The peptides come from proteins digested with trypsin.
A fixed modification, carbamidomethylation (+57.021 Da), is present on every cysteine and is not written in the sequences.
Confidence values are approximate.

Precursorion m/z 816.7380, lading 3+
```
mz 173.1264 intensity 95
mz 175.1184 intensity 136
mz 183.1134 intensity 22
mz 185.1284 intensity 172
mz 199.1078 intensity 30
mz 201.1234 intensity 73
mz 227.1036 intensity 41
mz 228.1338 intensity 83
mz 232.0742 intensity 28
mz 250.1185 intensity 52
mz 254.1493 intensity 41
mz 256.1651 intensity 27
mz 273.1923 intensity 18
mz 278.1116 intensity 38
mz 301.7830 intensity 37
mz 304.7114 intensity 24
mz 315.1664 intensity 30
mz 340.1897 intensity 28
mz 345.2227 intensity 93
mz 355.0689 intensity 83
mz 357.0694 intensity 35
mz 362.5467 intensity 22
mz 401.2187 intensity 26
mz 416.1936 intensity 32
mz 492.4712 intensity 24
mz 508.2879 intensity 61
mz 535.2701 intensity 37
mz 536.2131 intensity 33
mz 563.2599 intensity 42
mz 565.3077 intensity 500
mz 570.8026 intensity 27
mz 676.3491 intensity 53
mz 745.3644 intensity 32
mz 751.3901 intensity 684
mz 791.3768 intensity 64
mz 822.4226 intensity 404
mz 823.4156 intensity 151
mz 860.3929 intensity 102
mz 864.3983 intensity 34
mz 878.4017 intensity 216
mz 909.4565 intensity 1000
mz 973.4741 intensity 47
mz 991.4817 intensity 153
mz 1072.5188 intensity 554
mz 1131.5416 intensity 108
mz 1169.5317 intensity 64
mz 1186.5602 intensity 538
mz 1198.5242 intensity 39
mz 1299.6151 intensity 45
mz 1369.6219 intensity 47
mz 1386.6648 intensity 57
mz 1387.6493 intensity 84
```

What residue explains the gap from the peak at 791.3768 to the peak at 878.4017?
Here the gap is 87.0249, a match for serine (S) with its residue mass of 87.0320.

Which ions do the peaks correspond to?
y1 +R at 175.1184, y3 +GL at 345.2227, y4 +Y at 508.2879, y5 +G at 565.3077, y6 +W at 751.3901, y7 +A at 822.4226, y8 +S at 909.4565, y9 +Y at 1072.5188, y10 +N at 1186.5602, y12 +SL at 1386.6648, b2 +LA at 185.1284, b3 +A at 256.1651, b4 +C at 416.1936, b5 +F at 563.2599, b6 +L at 676.3491, b7 +D at 791.3768, b8 +S at 878.4017, b9 +L at 991.4817, y10-17 at 1169.5317, b8-18 at 860.3929, b9-18 at 973.4741, b11-18 at 1131.5416, a5 at 535.2701, SL-28 internal at 173.1264, SL-18 internal at 183.1134, SL internal at 201.1234, LN internal at 228.1338, AC internal at 232.0742, NY-28 internal at 250.1185, NY internal at 278.1116, SLN internal at 315.1664, CFLD internal at 536.2131

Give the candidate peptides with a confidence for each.
LAACFLDSLASLNYSAWGYGLR
Certainty: 99%

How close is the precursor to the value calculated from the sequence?
With a calculated m/z of 816.7387, the error comes to -0.9 ppm.